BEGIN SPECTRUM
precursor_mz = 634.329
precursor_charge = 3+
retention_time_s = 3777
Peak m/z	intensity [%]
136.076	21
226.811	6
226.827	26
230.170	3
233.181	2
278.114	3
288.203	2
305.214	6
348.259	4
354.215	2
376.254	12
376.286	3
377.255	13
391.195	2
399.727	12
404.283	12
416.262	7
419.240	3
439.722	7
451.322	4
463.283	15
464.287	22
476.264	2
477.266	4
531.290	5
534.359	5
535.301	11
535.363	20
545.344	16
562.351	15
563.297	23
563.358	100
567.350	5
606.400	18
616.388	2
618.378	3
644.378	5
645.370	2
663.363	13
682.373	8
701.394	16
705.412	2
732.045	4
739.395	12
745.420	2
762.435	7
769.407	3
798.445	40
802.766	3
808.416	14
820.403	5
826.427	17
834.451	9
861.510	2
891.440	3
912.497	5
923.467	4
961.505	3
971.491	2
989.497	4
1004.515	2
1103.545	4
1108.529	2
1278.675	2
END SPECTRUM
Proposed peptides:
#1 (+304.21)-VYDGSYNPGLDQIR - high, 99%
Elemental formula: C78[13C]7H130N20[15N]2O27; Calculated mass: 1899.9651 Da; Cleavages seen: 12 of 13; Order taken from the database: I13-R14
What each peak is:
imm. Y 136.076
y_2 288.203
intact tag 305.214
a_1 376.286
y_7 2+ 399.727
b_1 404.283
y_3 416.262
y_4 531.290
b_2 567.350
y_5 644.378
b_3 682.373
y_6 701.394
b_4 739.395
y_7 798.445
b_5-H2O 808.416
b_5 826.427
y_8 912.497
b_6-H2O 971.491
b_6 989.497
b_7 1103.545

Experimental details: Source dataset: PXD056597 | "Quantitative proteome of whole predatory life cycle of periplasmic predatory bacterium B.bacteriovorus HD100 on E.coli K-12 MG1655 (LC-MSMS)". Sample origin: Bdellovibrio bacteriovorus HD100. Experimental condition: strain: HD100 and K-12 MG1655; material: cell pellet; genotype: wild type; medium: Ca/HEPES buffer. The enzyme used for digestion was trypsin. Mass spectrometer: Orbitrap Fusion Lumos.